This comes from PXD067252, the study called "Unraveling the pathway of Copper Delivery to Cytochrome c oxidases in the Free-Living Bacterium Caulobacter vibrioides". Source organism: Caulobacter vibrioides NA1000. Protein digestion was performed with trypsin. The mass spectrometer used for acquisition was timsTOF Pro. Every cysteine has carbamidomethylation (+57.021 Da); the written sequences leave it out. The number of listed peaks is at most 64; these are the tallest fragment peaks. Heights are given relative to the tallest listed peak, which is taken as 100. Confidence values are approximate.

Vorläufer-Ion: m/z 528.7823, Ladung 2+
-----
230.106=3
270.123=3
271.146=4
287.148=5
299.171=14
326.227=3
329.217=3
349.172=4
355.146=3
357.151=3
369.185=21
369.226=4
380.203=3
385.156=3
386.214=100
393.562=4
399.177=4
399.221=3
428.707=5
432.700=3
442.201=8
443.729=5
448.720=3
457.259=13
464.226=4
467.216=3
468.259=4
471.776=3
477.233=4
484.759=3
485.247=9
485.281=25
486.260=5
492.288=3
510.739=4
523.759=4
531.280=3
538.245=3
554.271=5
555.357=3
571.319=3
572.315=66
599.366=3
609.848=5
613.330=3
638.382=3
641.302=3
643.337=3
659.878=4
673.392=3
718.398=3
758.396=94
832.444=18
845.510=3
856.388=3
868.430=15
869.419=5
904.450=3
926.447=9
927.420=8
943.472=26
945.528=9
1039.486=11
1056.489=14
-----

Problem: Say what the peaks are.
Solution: 386.214 y4; 758.396 y7; 572.315 y6; 943.472 y9; 485.281 y5; 369.185 y4-NH3; 299.171 b3; 485.247 b4; 926.447 y9-NH3; 443.729 y8(2+); 869.419 y8-NH3; 554.271 b5-H2O; 468.259 y5-NH3

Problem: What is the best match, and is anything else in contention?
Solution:
1. LGQWSVPGGR [0.99]

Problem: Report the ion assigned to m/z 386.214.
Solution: m/z: 386.214 | Ion: y4 | Description: the last 4 residues (PGGR), charge 1+

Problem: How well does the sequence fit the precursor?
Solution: Since the calculated m/z is 528.7829, the error works out to -1.1 ppm.

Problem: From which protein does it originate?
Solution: ADP-ribose pyrophosphatase, nudix family (CCNA_03493, A0A0H3CCE5), residues 29 to 38.